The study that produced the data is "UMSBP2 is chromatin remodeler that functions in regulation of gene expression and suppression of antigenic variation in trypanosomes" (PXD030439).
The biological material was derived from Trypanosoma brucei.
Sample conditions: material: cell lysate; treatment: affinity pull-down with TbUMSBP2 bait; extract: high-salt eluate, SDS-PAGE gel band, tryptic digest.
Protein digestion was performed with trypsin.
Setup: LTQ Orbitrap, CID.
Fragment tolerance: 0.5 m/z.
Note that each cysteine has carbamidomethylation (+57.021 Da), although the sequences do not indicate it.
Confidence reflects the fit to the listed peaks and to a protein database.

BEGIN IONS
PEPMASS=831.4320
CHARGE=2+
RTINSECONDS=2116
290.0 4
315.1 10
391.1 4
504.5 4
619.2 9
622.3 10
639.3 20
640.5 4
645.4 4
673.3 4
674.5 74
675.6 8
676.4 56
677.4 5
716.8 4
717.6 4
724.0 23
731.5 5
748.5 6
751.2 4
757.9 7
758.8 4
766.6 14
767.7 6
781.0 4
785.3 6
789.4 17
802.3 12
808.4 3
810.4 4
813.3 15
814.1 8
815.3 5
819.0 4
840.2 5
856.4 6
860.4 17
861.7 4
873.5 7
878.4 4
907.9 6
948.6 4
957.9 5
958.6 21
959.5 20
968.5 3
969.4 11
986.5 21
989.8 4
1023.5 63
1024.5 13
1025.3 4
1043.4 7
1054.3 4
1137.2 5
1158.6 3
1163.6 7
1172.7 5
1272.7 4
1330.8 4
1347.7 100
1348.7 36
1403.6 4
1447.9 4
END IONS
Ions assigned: 290.0 = y2, 315.1 = b3, 391.1 = y3, 619.2 = y5, 622.3 = b6-NH3, 639.3 = b6, 640.5 = b6 13C, 674.5 = y12 2+, 676.4 = y6, 677.4 = y6 13C, 724.0 = y13 2+, 781.0 = y14 2+, 785.3 = b7-NH3, 789.4 = y7, 802.3 = b7, 856.4 = b8-NH3, 860.4 = y8, 873.5 = b8, 968.5 = b9-H2O, 969.4 = b9-NH3, 986.5 = b9, 1023.5 = y9, 1024.5 = y9 13C, 1158.6 = b11, 1347.7 = y12, 1348.7 = y12 13C
Candidates: {"TNVPNIYAIGDITDR": 0.99}
PTMs: none
Theoretical neutral mass: 1660.8420 Da
Error: +4.4 ppm
Share of listed intensity explained: 70%
Backbone bonds with an ion: 11 of 14
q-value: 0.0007
From protein: Trypanothione reductase (TPR, P39051)
Taxon: Trypanosoma brucei
Observed mass: 1660.849 Da